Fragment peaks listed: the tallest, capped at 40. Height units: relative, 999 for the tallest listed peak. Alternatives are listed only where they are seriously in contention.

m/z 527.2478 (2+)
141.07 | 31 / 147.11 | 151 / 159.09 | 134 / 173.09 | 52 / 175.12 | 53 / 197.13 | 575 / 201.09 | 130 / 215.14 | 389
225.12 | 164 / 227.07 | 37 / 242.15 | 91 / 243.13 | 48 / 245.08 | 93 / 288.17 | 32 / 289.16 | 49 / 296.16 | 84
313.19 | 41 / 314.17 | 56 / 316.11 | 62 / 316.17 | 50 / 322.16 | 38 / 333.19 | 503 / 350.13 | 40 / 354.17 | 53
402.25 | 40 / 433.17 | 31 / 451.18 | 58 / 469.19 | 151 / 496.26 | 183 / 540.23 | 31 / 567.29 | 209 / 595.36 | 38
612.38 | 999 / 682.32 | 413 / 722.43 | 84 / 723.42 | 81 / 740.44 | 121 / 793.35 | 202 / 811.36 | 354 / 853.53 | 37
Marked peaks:
147.11: y1+
159.09: imm(W)
215.14: a2+
225.12: b2-H2O+
227.07: internal-ED-H2O
243.13: b2+
245.08: internal-ED
316.11: internal-EDA
316.17: y2-NH3+
333.19: y2+
350.13: internal-DAY
354.17: b3-H2O+
469.19: b4-H2O+
496.26: y3+
540.23: b5-H2O+
567.29: y4+
682.32: y5+
793.35: y6-H2O+
811.36: y6+
Potential peptides:
* ELEDAYWK | 0.99
Mods: none; Chemical formula: C49H68N10O16; Calculated monoisotopic mass: 1052.4815 Da; Share of listed intensity explained: 55%; Bonds covered: 6 of 7; From protein: Coiled-coil domain-containing protein 124 (Ccdc124, Q9D8X2); Location: 33-40; Taxon: Mus musculus; Measured neutral mass: 1052.481 Da; Residues whose order the peaks leave open: E1-L2

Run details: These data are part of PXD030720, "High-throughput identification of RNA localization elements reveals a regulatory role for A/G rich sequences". Sample source (organism): Mus musculus. Experimental condition: material: RNA pull-down eluate from differentiated neuronal cell lysate; extract: desthiobiotinylated RNA affinity purification. For digestion, trypsin was used. Spectrometer: Q Exactive HF. The peak lists were processed by MaxQuant, which moves fragments of known charge to their 1+ m/z.